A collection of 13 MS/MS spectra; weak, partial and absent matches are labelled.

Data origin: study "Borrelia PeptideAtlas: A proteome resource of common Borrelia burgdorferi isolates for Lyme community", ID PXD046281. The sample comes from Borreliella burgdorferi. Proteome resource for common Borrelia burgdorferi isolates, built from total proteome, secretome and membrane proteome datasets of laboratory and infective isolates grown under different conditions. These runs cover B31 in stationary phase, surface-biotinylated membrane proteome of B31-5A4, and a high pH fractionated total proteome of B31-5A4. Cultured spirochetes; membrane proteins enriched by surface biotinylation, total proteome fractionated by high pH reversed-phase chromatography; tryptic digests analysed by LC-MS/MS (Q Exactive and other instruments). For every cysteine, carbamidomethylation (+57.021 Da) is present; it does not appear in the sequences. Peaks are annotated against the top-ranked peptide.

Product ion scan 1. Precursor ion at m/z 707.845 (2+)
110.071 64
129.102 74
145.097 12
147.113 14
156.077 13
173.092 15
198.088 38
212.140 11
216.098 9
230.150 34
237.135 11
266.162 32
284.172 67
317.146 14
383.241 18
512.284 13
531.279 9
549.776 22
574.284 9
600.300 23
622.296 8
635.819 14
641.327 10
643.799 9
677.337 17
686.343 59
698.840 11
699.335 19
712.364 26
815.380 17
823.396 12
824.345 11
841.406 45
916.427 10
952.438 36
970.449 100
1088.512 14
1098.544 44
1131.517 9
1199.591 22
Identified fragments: 110.071 = immonium H, 129.102 = y1-H2O, 145.097 = int(AT-CO), 147.113 = y1, 173.092 = int(AT), 212.140 = int(TK-H2O), 230.150 = int(TK), 237.135 = int(VH), 266.162 = y2-H2O, 284.172 = y2, 383.241 = y3, 512.284 = y4, 549.776 = y9++, 600.300 = y10++, 635.819 = y11++, 641.327 = y5, 698.840 = precursor-NH3++, 699.335 = precursor-NH3++ isotope, 712.364 = y6, 823.396 = y7-H2O, 841.406 = y7, 952.438 = y8-H2O, 970.449 = y8, 1098.544 = y9, 1199.591 = y10
ID: (+42.01)-TATKEEAEEVHK via the M+1 peak
Match probability: 0.99
Chemical formula: C59H96N16O24
Calculated monoisotopic mass: 1412.6783 Da
Cleavages seen: 11 of 11
Residues whose order the peaks leave open: none

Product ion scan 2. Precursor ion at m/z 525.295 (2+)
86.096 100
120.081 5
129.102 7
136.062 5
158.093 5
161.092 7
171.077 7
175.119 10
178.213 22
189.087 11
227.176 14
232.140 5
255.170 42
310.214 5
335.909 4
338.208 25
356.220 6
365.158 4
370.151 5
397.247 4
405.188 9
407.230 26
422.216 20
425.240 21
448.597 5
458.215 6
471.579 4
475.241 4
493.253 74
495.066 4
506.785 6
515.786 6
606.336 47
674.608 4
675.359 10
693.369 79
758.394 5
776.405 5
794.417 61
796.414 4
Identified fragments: no ion series assigned
ID: none found

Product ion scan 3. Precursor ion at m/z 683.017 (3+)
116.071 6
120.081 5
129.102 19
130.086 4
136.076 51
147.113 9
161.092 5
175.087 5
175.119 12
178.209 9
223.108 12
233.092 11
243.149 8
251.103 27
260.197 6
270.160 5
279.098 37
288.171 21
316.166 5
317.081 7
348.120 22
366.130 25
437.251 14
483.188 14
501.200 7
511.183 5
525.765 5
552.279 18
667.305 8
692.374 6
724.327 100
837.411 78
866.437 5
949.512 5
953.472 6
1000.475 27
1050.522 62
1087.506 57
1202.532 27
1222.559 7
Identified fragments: no ion series assigned
ID: no peptide assigned

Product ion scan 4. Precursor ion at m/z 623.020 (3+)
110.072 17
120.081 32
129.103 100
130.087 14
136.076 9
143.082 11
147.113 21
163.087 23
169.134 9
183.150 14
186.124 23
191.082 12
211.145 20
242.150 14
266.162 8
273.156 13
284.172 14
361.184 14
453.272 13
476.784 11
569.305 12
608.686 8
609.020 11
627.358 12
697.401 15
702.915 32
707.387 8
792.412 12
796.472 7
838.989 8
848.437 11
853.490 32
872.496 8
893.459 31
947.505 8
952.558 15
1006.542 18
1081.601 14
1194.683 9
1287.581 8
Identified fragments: 110.072 = immonium H, 120.081 = immonium F, 129.103 = y1-H2O, 130.087 = y1-NH3, 147.113 = y1, 266.162 = y2-H2O, 273.156 = int(SGK), 284.172 = y2, 453.272 = int(PLIE), 476.784 = y9++, 569.305 = y5, 697.401 = y6, 702.915 = y13++, 796.472 = y7, 838.989 = y16++, 853.490 = y8, 952.558 = y9, 1081.601 = y10, 1194.683 = y11
ID: (+42.01)-FSGKPLIEVGVKDGIHK via the M+1 peak
Match probability: 0.99
Chemical formula: C86H140N22O24
Calculated monoisotopic mass: 1865.0411 Da
Cleavages seen: 11 of 16
Residues whose order the peaks leave open: S2-K4, P5-L6, D13-I15

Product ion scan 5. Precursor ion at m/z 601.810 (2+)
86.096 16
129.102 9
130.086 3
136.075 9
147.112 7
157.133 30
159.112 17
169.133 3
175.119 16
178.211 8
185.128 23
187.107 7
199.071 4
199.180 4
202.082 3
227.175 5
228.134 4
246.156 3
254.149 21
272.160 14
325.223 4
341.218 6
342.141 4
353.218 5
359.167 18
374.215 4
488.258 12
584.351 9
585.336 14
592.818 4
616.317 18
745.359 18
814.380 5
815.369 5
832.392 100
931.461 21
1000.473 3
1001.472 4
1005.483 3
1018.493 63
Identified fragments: no ion series assigned
ID: unassigned

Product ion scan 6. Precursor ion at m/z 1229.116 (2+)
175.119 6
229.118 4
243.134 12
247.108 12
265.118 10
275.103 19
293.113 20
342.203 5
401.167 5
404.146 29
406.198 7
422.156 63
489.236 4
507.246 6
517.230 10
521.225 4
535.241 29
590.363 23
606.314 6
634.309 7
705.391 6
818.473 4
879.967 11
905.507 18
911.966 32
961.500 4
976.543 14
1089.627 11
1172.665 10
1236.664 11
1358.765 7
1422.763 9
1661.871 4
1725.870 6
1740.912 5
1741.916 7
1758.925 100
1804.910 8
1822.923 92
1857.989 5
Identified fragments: 175.119 = y1, 229.118 = int(LD), 243.134 = int(EL), 247.108 = int(VM(+15.99)), 265.118 = a2, 275.103 = b2-H2O, 293.113 = b2, 342.203 = int(ELV), 401.167 = int(PSSE), 404.146 = b3-H2O, 406.198 = int(YEL), 422.156 = b3, 507.246 = a4, 517.230 = b4-H2O, 535.241 = b4, 590.363 = y5, 606.314 = a5, 634.309 = b5, 705.391 = y6, 818.473 = y7, 879.967 = y17-CH4SO++, 905.507 = y8, 911.966 = y17++, 961.500 = y18++, 976.543 = y9, 1089.627 = y10, 1172.665 = y11-CH4SO, 1236.664 = y11, 1358.765 = y13-CH4SO, 1422.763 = y13, 1661.871 = y16-CH4SO, 1725.870 = y16, 1758.925 = y17-CH4SO, 1804.910 = y17-H2O, 1822.923 = y17, 1857.989 = y18-CH4SO
ID: EYELVPSSESVM(+15.99)LASLDSSIKR via the M+1 peak
Match probability: 0.99
Chemical formula: C105H174N26O39S
Calculated monoisotopic mass: 2455.2152 Da
Cleavages seen: 14 of 21
Residues whose order the peaks leave open: E1-Y2, S7-E9, S10-V11, S18-K21

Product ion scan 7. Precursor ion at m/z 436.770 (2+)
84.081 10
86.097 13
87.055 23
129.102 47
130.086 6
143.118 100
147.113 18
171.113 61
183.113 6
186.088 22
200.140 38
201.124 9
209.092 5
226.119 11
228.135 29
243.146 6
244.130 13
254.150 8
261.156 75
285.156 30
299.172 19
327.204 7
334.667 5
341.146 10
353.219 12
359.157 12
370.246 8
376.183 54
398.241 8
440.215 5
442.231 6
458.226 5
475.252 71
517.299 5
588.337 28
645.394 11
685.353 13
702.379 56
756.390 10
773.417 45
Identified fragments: 84.081 = immonium K-NH3, 86.097 = immonium L/I, 87.055 = immonium N, 129.102 = y1-H2O, 130.086 = y1-NH3, 147.113 = y1, 243.146 = y2-H2O, 244.130 = y2-NH3, 261.156 = y2, 359.157 = y3-NH3, 376.183 = y3, 442.231 = int(LVDN), 458.226 = y4-NH3, 475.252 = y4, 588.337 = y5
ID: (+42.01)-LKLVDNK via the M+1 peak
Match probability: 0.99
Chemical formula: C39H70N10O12
Calculated monoisotopic mass: 870.5175 Da
Cleavages seen: 5 of 6
Residues whose order the peaks leave open: L1-K2

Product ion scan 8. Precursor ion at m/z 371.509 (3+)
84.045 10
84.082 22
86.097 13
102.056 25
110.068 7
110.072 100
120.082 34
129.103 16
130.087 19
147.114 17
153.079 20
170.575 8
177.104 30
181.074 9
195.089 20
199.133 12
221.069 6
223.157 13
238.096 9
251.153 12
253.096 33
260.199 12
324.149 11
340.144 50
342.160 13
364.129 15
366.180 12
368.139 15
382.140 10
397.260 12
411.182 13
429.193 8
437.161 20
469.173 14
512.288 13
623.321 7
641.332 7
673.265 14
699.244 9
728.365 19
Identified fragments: 84.045 = immonium E-H2O, 84.082 = immonium K-NH3, 86.097 = immonium L/I, 102.056 = immonium E, 110.072 = immonium H, 120.082 = immonium F, 129.103 = y1-H2O, 130.087 = y1-NH3, 147.114 = y1, 199.133 = y3++, 260.199 = y2, 364.129 = int(EDH-H2O), 366.180 = int(DHI), 382.140 = int(EDH), 397.260 = y3, 469.173 = int(SEDH), 512.288 = y4, 623.321 = y5-H2O, 641.332 = y5, 728.365 = y6
ID: (+42.01)-HGFSEDHIK via the M+1 peak
Match probability: 0.90
Chemical formula: C49H70N14O16
Calculated monoisotopic mass: 1110.5094 Da
Cleavages seen: 6 of 8
Residues whose order the peaks leave open: H1-F3

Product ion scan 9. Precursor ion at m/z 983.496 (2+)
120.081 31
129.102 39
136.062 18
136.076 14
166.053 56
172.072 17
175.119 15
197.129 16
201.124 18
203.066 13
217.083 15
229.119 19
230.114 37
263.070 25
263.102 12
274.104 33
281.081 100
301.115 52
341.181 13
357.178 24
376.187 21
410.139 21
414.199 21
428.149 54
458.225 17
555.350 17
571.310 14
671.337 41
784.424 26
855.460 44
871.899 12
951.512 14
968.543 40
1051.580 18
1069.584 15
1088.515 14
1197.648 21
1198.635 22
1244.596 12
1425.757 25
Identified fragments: 120.081 = immonium F, 166.053 = y1, 172.072 = b2, 201.124 = int(ID-CO), 217.083 = y2-CH4SO, 229.119 = int(ID), 230.114 = int(TQ), 263.070 = y2-H2O, 263.102 = int(FD), 281.081 = y2, 301.115 = b3, 357.178 = int(QID), 376.187 = int(DIF), 410.139 = y3-H2O, 414.199 = b4, 428.149 = y3, 458.225 = int(TQID), 671.337 = b6, 784.424 = b7, 855.460 = b8, 951.512 = b9-NH3, 968.543 = b9, 1051.580 = b10-H2O, 1069.584 = b10, 1197.648 = b11, 1198.635 = b11 isotope, 1425.757 = b13
ID: NGEIKEIALTQIDIFDM(+15.99)
Match probability: 0.99
Chemical formula: C86H140N20O30S
Calculated monoisotopic mass: 1964.9765 Da
Cleavages seen: 13 of 16
Residues whose order the peaks leave open: N1-G2, K5-E6, I12-D13

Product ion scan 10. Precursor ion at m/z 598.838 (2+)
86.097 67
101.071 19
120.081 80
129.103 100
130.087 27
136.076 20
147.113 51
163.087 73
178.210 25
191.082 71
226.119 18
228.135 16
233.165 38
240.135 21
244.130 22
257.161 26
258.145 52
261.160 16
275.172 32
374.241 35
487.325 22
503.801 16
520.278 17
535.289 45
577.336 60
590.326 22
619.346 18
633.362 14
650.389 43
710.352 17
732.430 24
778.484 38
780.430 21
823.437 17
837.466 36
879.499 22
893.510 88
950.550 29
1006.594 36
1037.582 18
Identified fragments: 86.097 = immonium L/I, 101.071 = immonium Q, 120.081 = immonium F, 129.103 = y1-H2O, 130.087 = y1-NH3, 136.076 = immonium Y, 147.113 = y1, 228.135 = int(VQ), 244.130 = int(DK), 257.161 = y2-H2O, 258.145 = y2-NH3, 275.172 = y2, 374.241 = y3, 487.325 = y4, 503.801 = y8++, 520.278 = int(LDKY), 633.362 = y5-NH3, 650.389 = y5, 778.484 = y6, 893.510 = y7, 1006.594 = y8
ID: (+42.01)-FLDKYLVQK via the M+1 peak
Match probability: 0.90
Chemical formula: C58H90N12O15
Calculated monoisotopic mass: 1194.6649 Da
Cleavages seen: 8 of 8
Residues whose order the peaks leave open: none

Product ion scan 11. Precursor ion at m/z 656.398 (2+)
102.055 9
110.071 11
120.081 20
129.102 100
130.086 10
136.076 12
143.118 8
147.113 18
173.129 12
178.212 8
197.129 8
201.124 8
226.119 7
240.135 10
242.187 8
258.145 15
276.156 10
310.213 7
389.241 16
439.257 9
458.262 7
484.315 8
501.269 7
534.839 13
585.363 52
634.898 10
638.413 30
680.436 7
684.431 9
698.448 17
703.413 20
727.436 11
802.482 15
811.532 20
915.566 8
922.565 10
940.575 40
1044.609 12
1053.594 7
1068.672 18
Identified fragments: 102.055 = a1, 129.102 = y1-H2O, 130.086 = y1-NH3, 147.113 = y1, 197.129 = int(PV), 242.187 = int(IK), 258.145 = y2-H2O, 276.156 = y2, 310.213 = int(LPV), 389.241 = y3, 439.257 = int(PVLE), 484.315 = int(IKEL), 534.839 = y9++, 585.363 = y5, 680.436 = y6-H2O, 698.448 = y6, 811.532 = y7, 922.565 = b8, 940.575 = y8, 1068.672 = y9
ID: (+42.01)-SIKELLPVLEK via the M+1 peak
Match probability: 0.90
Chemical formula: C61H107N13O18
Calculated monoisotopic mass: 1309.7857 Da
Cleavages seen: 8 of 10
Residues whose order the peaks leave open: S1-I2, P7-V8

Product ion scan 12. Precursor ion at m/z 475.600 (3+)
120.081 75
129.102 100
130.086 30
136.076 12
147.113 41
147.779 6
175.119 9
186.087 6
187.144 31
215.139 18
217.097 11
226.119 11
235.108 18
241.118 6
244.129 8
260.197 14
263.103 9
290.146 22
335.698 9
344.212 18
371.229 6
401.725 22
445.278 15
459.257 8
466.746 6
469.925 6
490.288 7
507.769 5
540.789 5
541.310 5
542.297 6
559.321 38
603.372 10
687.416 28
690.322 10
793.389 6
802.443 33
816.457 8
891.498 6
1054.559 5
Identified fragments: 129.102 = y1-H2O, 130.086 = y1-NH3, 136.076 = immonium Y, 147.113 = y1, 241.118 = b2-NH3, 260.197 = y2, 371.229 = b3, 469.925 = precursor-NH3+++, 490.288 = y4, 603.372 = y5, 891.498 = y7, 1054.559 = y8
ID: KEIYCKLETLK
Match probability: 0.99
Chemical formula: C64H109N15O19S
Calculated monoisotopic mass: 1423.7745 Da
Cleavages seen: 6 of 10
Residues whose order the peaks leave open: K1-I3, C5-K6, E8-T9

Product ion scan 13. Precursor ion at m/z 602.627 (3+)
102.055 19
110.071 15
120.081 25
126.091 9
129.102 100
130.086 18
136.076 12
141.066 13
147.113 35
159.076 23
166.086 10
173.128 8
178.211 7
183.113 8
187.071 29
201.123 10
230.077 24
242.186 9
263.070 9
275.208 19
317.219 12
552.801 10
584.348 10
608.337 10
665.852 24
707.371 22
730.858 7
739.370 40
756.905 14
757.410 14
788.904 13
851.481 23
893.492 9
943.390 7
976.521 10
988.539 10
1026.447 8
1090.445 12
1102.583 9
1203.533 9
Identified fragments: 102.055 = immonium E, 110.071 = immonium H, 120.081 = immonium F, 129.102 = y1-H2O, 130.086 = y1-NH3, 147.113 = y1, 275.208 = y2, 608.337 = y10++, 665.852 = y11++, 707.371 = y12-CH4SO++, 730.858 = y12-NH3++, 739.370 = y12++, 756.905 = y13-CH4SO++, 757.410 = y13-CH4SO++ isotope, 788.904 = y13++, 851.481 = y7, 988.539 = y8, 1102.583 = y9
ID: (+42.01)-GEVM(+15.99)DLNHGQMFLKK via the M+1 peak
Match probability: 0.99
Chemical formula: C78H125N21O24S2
Calculated monoisotopic mass: 1803.8648 Da
Cleavages seen: 9 of 14
Residues whose order the peaks leave open: G1-E2, G9-L13